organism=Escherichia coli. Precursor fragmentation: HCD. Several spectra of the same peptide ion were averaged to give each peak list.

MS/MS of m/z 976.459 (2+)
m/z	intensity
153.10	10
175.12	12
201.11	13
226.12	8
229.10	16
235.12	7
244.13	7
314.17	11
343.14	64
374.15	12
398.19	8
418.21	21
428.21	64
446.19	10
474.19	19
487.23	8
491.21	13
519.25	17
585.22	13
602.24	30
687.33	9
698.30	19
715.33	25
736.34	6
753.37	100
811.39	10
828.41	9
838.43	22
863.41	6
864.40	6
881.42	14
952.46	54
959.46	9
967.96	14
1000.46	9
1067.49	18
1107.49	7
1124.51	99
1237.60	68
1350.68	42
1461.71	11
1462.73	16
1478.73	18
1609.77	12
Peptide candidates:
* PMNMQLLGDAQPHTGGER | 0.99
Elemental formula: C80H130N26O27S2; Calculated mass: 1950.9040 Da; Matched intensity: 85%; Bond coverage: 13 of 17; Species: Escherichia coli; Order not fixed by the main ion series: P1-M2, P12-H13, G15-E17
Peak assignments:
y7: 753.37
y11: 1124.51
y12: 1237.60
b3: 343.14
y9: 952.46
y13: 1350.68
b5: 602.24
b6: 715.33
y4: 418.21
b6-NH3: 698.30
b4: 474.19
y10: 1067.49
y14: 1478.73
y5: 519.25
b2: 229.10
y14-NH3 isotope: 1462.73
y8: 881.42
prec-NH3++: 967.96
a2: 201.11
b5-NH3: 585.22
y1: 175.12
y15: 1609.77
internal NMQ: 374.15
y14-NH3: 1461.71
b7-NH3: 811.39
a4: 446.19
b7: 828.41
b9: 1000.46
a6: 687.33
internal QP: 226.12
internal NMQL: 487.23
y11-NH3: 1107.49
internal PH: 235.12
y7-NH3: 736.34
y8-H2O: 863.41
y8-NH3: 864.40